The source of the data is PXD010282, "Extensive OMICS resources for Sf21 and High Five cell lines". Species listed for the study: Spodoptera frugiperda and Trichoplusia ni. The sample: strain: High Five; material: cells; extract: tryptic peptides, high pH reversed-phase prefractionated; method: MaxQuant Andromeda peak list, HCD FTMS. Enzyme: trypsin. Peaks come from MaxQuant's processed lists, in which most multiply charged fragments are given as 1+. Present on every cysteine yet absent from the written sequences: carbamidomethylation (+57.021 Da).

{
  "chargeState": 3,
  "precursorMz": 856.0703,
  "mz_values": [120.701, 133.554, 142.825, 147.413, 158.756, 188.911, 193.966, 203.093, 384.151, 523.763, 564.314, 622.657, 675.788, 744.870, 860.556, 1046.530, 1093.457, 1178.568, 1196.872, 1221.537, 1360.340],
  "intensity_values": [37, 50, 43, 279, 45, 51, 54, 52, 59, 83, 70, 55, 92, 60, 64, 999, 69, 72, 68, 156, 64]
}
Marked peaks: 564.314 is y5; 1046.530 is y10; 523.763 is y10(2+); 1093.457 is b9; 1221.537 is b10 +Q; 675.788 is b11(2+) +E; 384.151 is int(PGDN)
Match: (carb)-SVEM(ox)HHEALQEAVPGDNVGFNVK [very low]